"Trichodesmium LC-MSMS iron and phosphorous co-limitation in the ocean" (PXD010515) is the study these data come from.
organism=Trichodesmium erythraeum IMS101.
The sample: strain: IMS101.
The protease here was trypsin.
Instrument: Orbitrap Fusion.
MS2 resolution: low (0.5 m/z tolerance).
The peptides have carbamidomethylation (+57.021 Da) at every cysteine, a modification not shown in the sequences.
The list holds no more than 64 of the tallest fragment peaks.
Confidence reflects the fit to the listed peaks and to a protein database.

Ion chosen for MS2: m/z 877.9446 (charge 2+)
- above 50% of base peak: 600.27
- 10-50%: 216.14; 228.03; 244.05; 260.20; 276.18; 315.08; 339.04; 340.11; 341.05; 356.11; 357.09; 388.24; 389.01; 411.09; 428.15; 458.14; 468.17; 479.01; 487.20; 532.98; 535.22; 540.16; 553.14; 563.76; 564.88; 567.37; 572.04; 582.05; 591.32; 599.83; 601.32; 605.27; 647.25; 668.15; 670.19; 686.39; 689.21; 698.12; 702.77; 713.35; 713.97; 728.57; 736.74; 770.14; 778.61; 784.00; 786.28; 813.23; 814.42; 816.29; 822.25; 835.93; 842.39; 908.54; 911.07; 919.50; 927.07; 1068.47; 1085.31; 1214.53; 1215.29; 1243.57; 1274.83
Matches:
#1 LNEALENEELPDQLK - 0.99
Modifications: none
Monoisotopic mass: 1753.8734 Da
Share of listed intensity explained: 31%
Bonds covered: 10 of 14
Source protein: Uncharacterized protein (Tery_3039, Q10ZY4)
Residues: 153-167
Precursor neutral mass: 1753.875 Da
Order not shown by the fragments: L1-N2, N7-E8, P11-D12, L14-K15
Assignments: {"260.20": "y2 +LK", "388.24": "y3 +Q", "600.27": "y5 +PD", "713.35": "y6 +L", "842.39": "y7 +E", "1085.31": "y9 +NE", "1214.53": "y10 +E", "228.03": "b2 +LN", "357.09": "b3 +E", "428.15": "b4 +A", "670.19": "b6 +LE", "1068.47": "y9-NH3", "339.04": "b3-H2O", "411.09": "b4-NH3", "601.32": "y5 13C"}